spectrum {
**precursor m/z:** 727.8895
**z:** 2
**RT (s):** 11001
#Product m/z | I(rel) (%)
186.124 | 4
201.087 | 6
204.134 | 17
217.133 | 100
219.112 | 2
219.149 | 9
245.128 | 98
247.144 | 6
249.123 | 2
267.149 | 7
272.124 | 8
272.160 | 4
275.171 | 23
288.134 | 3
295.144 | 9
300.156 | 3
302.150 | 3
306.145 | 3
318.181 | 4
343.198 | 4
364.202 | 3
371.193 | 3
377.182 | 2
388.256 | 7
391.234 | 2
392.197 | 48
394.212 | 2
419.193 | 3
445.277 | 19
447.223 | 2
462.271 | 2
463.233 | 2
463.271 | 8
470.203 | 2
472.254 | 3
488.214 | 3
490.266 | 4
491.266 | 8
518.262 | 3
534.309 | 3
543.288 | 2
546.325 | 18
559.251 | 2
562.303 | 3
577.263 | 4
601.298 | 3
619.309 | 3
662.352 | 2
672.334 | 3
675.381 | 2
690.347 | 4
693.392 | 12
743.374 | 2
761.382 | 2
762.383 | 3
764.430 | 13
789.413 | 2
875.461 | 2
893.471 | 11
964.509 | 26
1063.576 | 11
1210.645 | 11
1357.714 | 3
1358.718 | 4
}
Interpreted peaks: y2 (204.134), y3 (275.171), y4 (388.256), y5 (445.277), y6 (546.325), y7 (693.392), y8 (764.430), y9 (893.471), y10 (964.509), y11 (1063.576), y12 (1210.645), y13 (1357.714), b2 (245.128), b3 (392.197), b4 (491.266), b5 (562.303), b7 (762.383), y2-H2O (186.124), y7-H2O (675.381), y9-H2O (875.461), a2 (217.133), a3 (364.202), a4 (463.271), a5 (534.309), internal AE (201.087), internal AF (219.112), internal FV-CO (219.149), internal FV (247.144), internal FT (249.123), internal FF-CO (267.149), internal AEA (272.124), internal TGL (272.160), internal FTG-H2O (288.134), internal FF (295.144), internal VAE (300.156), internal FTG (306.145), internal FVA (318.181), internal TGLA (343.198), internal VAEA (371.193), internal AFTG (377.182), internal FFV (394.212), internal AEAF (419.193), internal FVAE (447.223), y13 isotope (1358.718)
Top candidate: PFFVAEAFTGLAGK (confidence 99%)
Calculated mass: 1453.7606 Da
Precursor mass error: +2.7 ppm
Bond coverage: 12 of 13
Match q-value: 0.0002
Neutral mass: 1453.764 Da
Peptide ends: one end was not made by the enzyme
Residues whose order the peaks leave open: G13-K14

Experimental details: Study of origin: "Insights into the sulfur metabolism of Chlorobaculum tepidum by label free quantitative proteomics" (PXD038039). Species: Chlorobaculum tepidum TLS. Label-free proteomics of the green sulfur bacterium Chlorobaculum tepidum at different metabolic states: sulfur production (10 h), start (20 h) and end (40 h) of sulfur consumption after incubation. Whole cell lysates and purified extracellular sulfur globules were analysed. The sample: material: whole cell lysate; time: 40 hours post incubation. For digestion, trypsin was used. Ion dissociation was performed by HCD.